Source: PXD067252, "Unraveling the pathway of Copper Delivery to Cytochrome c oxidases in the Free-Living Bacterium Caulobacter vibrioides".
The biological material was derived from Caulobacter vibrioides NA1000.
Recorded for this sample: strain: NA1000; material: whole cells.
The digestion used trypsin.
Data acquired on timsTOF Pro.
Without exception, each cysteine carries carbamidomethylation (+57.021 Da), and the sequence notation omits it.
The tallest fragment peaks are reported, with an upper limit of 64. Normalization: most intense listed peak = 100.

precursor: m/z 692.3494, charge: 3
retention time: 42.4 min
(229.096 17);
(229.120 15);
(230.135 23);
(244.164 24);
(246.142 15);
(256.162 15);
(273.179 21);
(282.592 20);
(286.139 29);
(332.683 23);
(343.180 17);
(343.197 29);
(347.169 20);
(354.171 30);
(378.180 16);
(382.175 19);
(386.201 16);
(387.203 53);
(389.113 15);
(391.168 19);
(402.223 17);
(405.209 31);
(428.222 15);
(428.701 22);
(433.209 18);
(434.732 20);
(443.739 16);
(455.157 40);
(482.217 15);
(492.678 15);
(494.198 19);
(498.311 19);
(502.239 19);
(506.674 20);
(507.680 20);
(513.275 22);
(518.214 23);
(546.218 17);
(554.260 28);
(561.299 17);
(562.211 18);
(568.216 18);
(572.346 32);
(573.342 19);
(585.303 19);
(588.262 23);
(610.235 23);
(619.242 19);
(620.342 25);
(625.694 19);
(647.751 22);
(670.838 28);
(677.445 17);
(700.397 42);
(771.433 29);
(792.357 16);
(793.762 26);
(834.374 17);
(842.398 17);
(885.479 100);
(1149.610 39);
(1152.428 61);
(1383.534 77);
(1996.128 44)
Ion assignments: 244.164 = y2 +PK | 572.346 = y6 | 700.397 = y7 +Q | 771.433 = y8 +A | 885.479 = y9 +N | 286.139 = b3 +VDA | 433.209 = b4 +F | 834.374 = b8 | 434.732 = y9-NH3++ | 585.303 = b6-H2O | 405.209 = a4 | 386.201 = internal QGLS
Rank 1: VDAFVACAGWLNAQGLSAPK, highly likely
PTMs: only the fixed ones
Chemical formula: C93H143N25O27S
Monoisotopic mass: 2074.0306 Da
Matched intensity: 24%
Bond coverage: 8 of 19
Precursor neutral mass: 2074.026 Da
Stretches of unproven order: V1-A3, V5-A8, G9-L11, G15-A18, P19-K20